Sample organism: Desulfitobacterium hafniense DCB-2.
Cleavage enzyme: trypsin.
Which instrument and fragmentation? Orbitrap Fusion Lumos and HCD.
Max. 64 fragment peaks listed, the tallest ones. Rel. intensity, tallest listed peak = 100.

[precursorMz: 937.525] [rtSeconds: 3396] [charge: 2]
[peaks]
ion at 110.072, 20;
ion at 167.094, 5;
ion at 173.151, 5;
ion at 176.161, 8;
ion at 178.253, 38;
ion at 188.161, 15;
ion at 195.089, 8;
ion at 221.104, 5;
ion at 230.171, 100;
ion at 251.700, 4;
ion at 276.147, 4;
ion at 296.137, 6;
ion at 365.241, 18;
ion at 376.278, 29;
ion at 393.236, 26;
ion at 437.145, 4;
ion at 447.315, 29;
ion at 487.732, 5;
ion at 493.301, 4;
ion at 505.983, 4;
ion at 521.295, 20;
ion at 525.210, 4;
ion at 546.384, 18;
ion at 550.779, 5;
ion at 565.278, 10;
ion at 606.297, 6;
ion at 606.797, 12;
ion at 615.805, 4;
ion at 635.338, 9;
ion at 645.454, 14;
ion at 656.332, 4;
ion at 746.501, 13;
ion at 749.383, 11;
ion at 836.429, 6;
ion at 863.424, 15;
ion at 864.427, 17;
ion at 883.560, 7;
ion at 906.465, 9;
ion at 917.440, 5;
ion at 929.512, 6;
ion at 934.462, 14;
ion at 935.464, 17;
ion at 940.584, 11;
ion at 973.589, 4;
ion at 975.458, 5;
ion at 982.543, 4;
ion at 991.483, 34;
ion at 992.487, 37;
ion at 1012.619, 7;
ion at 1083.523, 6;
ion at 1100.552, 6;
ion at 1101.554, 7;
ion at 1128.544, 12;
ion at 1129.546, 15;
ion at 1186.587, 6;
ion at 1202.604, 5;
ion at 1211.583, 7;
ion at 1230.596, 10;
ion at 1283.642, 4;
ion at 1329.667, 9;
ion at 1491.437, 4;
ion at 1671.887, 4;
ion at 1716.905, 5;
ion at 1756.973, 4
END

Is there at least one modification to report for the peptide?
Yes, it is modified: a TMT 6/10/11-plex tag on the N-terminus and a TMT 6/10/11-plex tag on K14.

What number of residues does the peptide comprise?
14 residues.

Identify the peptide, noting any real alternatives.
(tmt)-YQGGNNAGHTVVAK(tmt) (99%)

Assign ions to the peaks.
110.072 (H immonium); 167.094 (internal-GH-CO); 195.089 (internal-GH); 230.171 (intact tag); 296.137 (internal-GHT); 365.241 (a1+); 376.278 (y1+); 393.236 (b1+); 447.315 (y2+); 493.301 (a2+); 521.295 (b2+); 546.384 (y3+); 606.297 (b10-H2O++); 635.338 (b4+); 645.454 (y4+); 746.501 (y5+); 749.383 (b5+); 863.424 (b6+); 883.560 (y6+); 906.465 (a7+); 917.440 (b7-NH3+); 934.462 (b7+); 935.464 (b7+ 13C); 940.584 (y7+); 991.483 (b8+); 992.487 (b8+ 13C); 1100.552 (a9+); 1101.554 (a9+ 13C); 1128.544 (b9+); 1129.546 (b9+ 13C); 1211.583 (b10-H2O+)